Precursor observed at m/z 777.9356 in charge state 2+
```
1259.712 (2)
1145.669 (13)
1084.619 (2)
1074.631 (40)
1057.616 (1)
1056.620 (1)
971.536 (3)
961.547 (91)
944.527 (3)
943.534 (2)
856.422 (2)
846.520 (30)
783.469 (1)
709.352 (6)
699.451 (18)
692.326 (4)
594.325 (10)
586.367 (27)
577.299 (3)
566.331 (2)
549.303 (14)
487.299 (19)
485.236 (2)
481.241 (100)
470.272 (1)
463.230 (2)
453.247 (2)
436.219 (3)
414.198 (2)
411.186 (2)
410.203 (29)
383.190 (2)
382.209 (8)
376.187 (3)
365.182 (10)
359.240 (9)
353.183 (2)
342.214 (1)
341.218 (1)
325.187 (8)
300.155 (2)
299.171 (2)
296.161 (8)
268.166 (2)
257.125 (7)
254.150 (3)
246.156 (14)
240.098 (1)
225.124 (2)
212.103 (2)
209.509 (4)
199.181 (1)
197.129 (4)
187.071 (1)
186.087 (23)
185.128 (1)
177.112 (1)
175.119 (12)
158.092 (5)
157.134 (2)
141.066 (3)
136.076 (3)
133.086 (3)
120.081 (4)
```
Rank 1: (pyro)-QIANAIDFIVQIAR
Conf.: confident
PTMs: cyclisation to pyroglutamate on the N-terminus
Elemental formula: C71H115N19O20
Calculated mass: 1553.8566 Da
Matched intensity: 88%
Backbone bonds with an ion: 12 of 13
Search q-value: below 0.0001
Protein's organism: Cupriavidus necator
Stretches of unproven order: Q1-I2
Fragment annotation:
120.081,F immonium
157.134,int(IA-CO)
158.092,y1-NH3
175.119,y1
185.128,int(IA)
186.087,int(AN)
197.129,a2
225.124,b2
246.156,y2
257.125,int(ANA)
268.166,a3
296.161,b3
299.171,int(IAN)
300.155,int(AID)
341.218,int(IVQ)
342.214,y3-NH3
359.240,y3
376.187,int(IDF)
382.209,a4
410.203,b4
414.198,int(NAID)
453.247,a5
463.230,b5-H2O
470.272,y4-NH3
481.241,b5
487.299,y4
566.331,a6
577.299,b6-NH3
586.367,y5
594.325,b6
692.326,b7-NH3
699.451,y6
709.352,b7
846.520,y7
856.422,b8
943.534,y8-H2O
944.527,y8-NH3
961.547,y8
1056.620,y9-H2O
1057.616,y9-H2O iso1
1074.631,y9
1145.669,y10
1259.712,y11

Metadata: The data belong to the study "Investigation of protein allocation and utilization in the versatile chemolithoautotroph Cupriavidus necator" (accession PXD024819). Derived from Cupriavidus necator H16. The sample: strain: H16 (DSM 428); genome: GCA_000009285.2; material: whole cells; setting: chemostat steady state; medium: minimal medium, ammonium limitation (fructose carbon source); dilution rate: 0.20 per hour. Protein digestion was performed with trypsin. Spectra from Q Exactive HF, fragmentation method HCD.